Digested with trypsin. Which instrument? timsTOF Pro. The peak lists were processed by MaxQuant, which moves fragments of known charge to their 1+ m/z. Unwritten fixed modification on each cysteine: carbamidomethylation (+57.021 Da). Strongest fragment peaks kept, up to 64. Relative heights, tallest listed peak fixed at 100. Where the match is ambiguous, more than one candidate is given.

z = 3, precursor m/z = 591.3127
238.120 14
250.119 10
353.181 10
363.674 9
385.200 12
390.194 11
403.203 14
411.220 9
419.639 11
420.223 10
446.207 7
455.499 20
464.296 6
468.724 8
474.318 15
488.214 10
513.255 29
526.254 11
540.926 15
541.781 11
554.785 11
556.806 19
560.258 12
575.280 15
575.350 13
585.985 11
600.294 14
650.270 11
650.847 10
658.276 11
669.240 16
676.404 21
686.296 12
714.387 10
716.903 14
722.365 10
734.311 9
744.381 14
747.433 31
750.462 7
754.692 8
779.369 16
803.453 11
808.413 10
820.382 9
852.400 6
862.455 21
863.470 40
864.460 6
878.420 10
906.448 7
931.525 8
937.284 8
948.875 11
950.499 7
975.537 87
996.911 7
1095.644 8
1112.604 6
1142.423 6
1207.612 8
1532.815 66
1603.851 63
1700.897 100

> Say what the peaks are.
y5 = 575.350 | y6 +T = 676.404 | y7 +A = 747.433 | y8 +D = 862.455 | y9 +L = 975.537 | y10 +H = 1112.604 | y10++ = 556.806 | y14 = 1532.815 | y15 +A = 1603.851 | y16 +P = 1700.897 | b10++ = 513.255 | b8-H2O++ = 390.194

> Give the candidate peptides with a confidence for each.
APATTFAHLDATTVLSR
ID confidence: near certain